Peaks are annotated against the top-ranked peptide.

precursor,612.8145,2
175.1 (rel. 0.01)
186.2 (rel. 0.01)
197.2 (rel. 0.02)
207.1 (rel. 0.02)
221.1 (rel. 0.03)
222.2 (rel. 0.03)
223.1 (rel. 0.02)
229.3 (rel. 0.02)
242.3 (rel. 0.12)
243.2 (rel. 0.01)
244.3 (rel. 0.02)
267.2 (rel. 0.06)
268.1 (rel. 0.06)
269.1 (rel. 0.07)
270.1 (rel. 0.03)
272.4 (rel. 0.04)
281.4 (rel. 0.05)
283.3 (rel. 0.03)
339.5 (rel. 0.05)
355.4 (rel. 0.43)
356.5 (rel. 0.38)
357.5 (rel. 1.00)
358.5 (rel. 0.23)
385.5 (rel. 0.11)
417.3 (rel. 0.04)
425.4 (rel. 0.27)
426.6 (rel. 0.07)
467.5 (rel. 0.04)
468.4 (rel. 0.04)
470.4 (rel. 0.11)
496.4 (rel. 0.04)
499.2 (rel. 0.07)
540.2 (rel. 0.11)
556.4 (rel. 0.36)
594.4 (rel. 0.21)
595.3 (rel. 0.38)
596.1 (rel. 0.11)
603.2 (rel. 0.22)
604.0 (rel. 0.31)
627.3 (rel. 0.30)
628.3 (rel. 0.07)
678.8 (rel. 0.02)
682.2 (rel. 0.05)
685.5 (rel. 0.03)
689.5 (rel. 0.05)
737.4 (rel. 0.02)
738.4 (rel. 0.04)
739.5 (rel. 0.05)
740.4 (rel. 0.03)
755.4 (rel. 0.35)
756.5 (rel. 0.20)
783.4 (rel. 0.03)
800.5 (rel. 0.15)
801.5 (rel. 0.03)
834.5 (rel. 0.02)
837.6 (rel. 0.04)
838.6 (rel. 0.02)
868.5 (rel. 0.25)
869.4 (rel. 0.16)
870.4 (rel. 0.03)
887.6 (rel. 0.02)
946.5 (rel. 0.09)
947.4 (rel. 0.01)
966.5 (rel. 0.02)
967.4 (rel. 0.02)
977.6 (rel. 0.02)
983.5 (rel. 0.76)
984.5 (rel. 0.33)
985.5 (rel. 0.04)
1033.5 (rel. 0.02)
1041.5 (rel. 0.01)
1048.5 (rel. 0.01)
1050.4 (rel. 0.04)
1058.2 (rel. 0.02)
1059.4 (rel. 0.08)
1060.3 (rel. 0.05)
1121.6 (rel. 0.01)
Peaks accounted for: 242.3 -> b2, 357.5 -> b3, 358.5 -> b3 isotope, 425.4 -> y3, 426.6 -> y3 isotope, 470.4 -> b4, 540.2 -> y4, 556.4 -> y9^2, 604.0 -> precursor-18^2, 627.3 -> y5, 628.3 -> y5 isotope, 685.5 -> b6, 737.4 -> y6-18, 738.4 -> y6-17, 755.4 -> y6, 756.5 -> y6 isotope, 783.4 -> b7-17, 800.5 -> b7, 801.5 -> b7 isotope, 868.5 -> y7, 887.6 -> b8, 983.5 -> y8, 984.5 -> y8 isotope, 1050.4 -> b9
Leading candidate: LKDIQSDSYR
Estimated confidence: 99%
Runners-up: none
Mods: none
Chemical formula: C52H85N15O19
Precursor error: -0.1 ppm
Share of listed intensity explained: 60%
Protein: Sll1734 protein (sll1734, P73393)
Position in protein: 422-431

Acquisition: Sample source (organism): Synechocystis sp. PCC 6803. Digested with trypsin. Note that the instrument was LTQ Orbitrap Velos. Fragments were measured at unit resolution, so match them within 0.5 m/z.